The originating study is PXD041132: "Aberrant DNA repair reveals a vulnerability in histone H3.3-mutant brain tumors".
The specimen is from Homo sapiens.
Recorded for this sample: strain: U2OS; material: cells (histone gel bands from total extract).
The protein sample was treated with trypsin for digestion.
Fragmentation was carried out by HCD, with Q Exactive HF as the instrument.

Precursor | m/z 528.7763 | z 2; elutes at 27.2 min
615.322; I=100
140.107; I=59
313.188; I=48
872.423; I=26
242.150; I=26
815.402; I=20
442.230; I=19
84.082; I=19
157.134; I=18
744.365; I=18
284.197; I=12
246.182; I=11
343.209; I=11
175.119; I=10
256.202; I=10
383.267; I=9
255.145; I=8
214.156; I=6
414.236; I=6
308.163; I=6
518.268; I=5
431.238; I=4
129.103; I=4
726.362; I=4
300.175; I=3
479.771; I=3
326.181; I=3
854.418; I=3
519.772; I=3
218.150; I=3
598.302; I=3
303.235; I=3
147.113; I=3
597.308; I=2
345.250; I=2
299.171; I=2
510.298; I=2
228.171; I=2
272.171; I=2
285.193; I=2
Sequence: K(prop)GAEPSGGAAR (high)
PTMs: propionylation on K1 | Intensity explained: 65% | Cleavages seen: 7 of 10 | Protein: Ubiquitin-conjugating enzyme E2 C (UBE2C, O00762) | Protein's organism: Homo sapiens | Precursor neutral mass: 1055.538 Da
Fragment assignments:
615.322; I=100 [y7]
140.107; I=59 [?]
313.188; I=48 [b3]
872.423; I=26 [y10]
242.150; I=26 [b2]
815.402; I=20 [y9]
442.230; I=19 [b4]
84.082; I=19 [?]
157.134; I=18 [a1]
744.365; I=18 [y8]
284.197; I=12 [?]
246.182; I=11 [?]
343.209; I=11 [?]
175.119; I=10 [y1]
256.202; I=10 [?]
383.267; I=9 [?]
255.145; I=8 [?]
214.156; I=6 [a2]
414.236; I=6 [a4]
308.163; I=6 [y7(2+)]
518.268; I=5 [y6]
431.238; I=4 [y5]
129.103; I=4 [?]
726.362; I=4 [?]
300.175; I=3 [?]
479.771; I=3 [?]
326.181; I=3 [?]
854.418; I=3 [y10-H2O]
519.772; I=3 [prec-H2O(2+)]
218.150; I=3 [?]
598.302; I=3 [y7-NH3]
303.235; I=3 [?]
147.113; I=3 [?]
597.308; I=2 [y7-H2O]
345.250; I=2 [?]
299.171; I=2 [?]
510.298; I=2 [?]
228.171; I=2 [?]
272.171; I=2 [?]
285.193; I=2 [a3]